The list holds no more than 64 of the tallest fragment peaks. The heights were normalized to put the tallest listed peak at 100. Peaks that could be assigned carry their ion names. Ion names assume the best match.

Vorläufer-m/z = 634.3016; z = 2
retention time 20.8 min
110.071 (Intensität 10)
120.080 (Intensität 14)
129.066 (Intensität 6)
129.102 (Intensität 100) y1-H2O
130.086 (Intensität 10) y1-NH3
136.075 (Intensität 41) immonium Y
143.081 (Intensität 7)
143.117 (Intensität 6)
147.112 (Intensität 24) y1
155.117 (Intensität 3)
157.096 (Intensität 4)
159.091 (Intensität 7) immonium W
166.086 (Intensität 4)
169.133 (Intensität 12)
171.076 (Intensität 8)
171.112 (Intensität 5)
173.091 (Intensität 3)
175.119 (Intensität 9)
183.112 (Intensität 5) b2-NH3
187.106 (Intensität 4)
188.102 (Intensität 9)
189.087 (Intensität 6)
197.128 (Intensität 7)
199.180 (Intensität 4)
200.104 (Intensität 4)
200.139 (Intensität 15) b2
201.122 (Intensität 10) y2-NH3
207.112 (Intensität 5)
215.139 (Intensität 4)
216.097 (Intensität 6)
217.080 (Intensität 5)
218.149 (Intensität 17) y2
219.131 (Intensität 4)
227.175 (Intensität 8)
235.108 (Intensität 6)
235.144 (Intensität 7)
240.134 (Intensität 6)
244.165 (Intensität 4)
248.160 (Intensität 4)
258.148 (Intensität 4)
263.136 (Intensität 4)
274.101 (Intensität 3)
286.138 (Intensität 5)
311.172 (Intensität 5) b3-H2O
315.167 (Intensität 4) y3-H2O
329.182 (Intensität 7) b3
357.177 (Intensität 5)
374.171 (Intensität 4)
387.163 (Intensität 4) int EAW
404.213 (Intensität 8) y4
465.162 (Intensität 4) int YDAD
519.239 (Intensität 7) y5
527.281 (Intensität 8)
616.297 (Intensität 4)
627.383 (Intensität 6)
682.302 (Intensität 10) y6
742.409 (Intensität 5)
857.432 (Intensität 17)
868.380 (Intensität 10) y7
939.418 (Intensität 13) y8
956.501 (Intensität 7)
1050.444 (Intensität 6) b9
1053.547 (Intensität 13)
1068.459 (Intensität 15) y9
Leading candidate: AKEAWYDADAK [99%]
Modified residues: none; Molecular formula: C57H82N14O19; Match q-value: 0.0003

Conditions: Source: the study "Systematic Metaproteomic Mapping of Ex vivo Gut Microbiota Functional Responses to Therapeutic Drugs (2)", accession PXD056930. Ex vivo fecal microbiota cultured with drugs; proteins trypsin-digested; label-free nanoLC-MS/MS on C18 tip column, 1 h gradient, Orbitrap Exploris 480, DDA top-15 HCD. Sample conditions: organism: human gut metagenome; material: feces (ex vivo cultured gut microbiota). The peptides result from digestion with trypsin. The measurements used Orbitrap Exploris 480 as the mass spectrometer and HCD for fragmentation.